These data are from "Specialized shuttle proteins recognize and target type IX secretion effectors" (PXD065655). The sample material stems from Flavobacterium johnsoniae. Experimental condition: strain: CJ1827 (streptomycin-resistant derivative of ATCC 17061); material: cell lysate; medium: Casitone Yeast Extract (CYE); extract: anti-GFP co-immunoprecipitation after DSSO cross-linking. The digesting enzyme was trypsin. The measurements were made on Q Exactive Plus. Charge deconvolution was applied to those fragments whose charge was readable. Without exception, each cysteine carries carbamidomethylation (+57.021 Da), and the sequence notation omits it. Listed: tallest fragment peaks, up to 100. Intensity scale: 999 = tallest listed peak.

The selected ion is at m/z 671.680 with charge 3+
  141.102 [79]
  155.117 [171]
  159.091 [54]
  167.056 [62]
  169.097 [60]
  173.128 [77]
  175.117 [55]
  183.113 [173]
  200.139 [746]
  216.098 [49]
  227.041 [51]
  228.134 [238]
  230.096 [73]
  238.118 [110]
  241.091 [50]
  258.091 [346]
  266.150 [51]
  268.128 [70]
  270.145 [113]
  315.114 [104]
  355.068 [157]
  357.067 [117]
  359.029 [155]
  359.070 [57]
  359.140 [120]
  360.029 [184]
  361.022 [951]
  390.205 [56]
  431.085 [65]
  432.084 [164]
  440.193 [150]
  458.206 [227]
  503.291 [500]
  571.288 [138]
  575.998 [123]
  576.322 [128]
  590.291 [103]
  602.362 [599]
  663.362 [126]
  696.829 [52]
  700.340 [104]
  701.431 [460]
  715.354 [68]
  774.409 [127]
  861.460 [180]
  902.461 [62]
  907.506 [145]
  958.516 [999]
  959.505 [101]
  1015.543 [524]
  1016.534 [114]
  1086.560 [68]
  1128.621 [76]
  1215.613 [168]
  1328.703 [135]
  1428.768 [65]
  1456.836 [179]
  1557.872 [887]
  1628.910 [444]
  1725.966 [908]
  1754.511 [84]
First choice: NIPCTVIEAGPCVVTQVR, 99%
Elemental formula: C85H145N25O27S2; Monoisotopic mass: 2012.0183 Da; Intensity explained: 41%; Protein match: Large ribosomal subunit protein uL3 (rplC, A5FMY1); Residues: 21-38; Protein's organism: Flavobacterium johnsoniae; Measured neutral mass: 2012.018 Da; Stretches of unproven order: N1-I2, P3-V6, T15-V17
Explained peaks:
175.117 → y1
503.291 → y4
602.362 → y5
701.431 → y6
861.460 → y7
958.516 → y8
1015.543 → y9
1086.560 → y10
1215.613 → y11
1328.703 → y12
228.134 → b2
200.139 → a2
315.114 → int GPC
359.140 → int PCT
458.206 → int PCTV
571.288 → int PCTVI